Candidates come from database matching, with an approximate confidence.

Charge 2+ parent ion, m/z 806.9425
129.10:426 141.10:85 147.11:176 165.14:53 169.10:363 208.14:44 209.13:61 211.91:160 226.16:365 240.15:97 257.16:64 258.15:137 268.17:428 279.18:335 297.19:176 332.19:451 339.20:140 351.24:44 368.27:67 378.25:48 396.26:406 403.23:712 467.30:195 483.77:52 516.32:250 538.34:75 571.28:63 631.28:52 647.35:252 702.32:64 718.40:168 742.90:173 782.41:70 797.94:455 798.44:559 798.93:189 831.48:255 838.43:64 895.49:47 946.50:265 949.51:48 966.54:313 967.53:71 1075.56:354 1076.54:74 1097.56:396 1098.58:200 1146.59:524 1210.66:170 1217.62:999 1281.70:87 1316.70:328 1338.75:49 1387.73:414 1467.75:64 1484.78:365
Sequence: KPAVAAEDLAMIAGQK (confidence 0.99)
Formula: C70H121N19O22S
Calculated monoisotopic mass: 1611.8654 Da
Explained intensity: 90%
Bonds covered: 14 of 15
Protein match: Large ribosomal subunit protein uL5 (rplE, Q57CS0)
Protein positions: 55-70
Precursor neutral mass: 1611.870 Da
Fragment ions: 129.10 [y1-H2O], 141.10 [internal PA-CO], 147.11 [y1], 169.10 [internal PA], 208.14 [b2-H2O], 209.13 [b2-NH3], 226.16 [b2], 257.16 [y2-H2O], 258.15 [y2-NH3], 268.17 [internal PAV], 279.18 [b3-H2O], 297.19 [b3], 332.19 [y3], 339.20 [internal PAVA], 378.25 [b4-H2O], 396.26 [b4], 403.23 [y4], 467.30 [b5], 483.77 [b10++], 516.32 [y5], 538.34 [b6], 647.35 [y6], 718.40 [y7], 742.90 [y15++], 782.41 [b8], 797.94 [parent-H2O++], 798.44 [parent-NH3++], 831.48 [y8], 895.49 [b9], 946.50 [y9], 949.51 [b10-NH3], 966.54 [b10], 1075.56 [y10], 1097.56 [b11], 1146.59 [y11], 1210.66 [b12], 1217.62 [y12], 1281.70 [b13], 1316.70 [y13], 1387.73 [y14], 1467.75 [y15-NH3], 1484.78 [y15]

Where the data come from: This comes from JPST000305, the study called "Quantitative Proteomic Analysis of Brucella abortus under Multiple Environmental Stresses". The biological source of the sample is Brucella abortus. The sample: strain: 104-M; material: cells. Proteolysis: trypsin. Spectra were acquired on Q Exactive.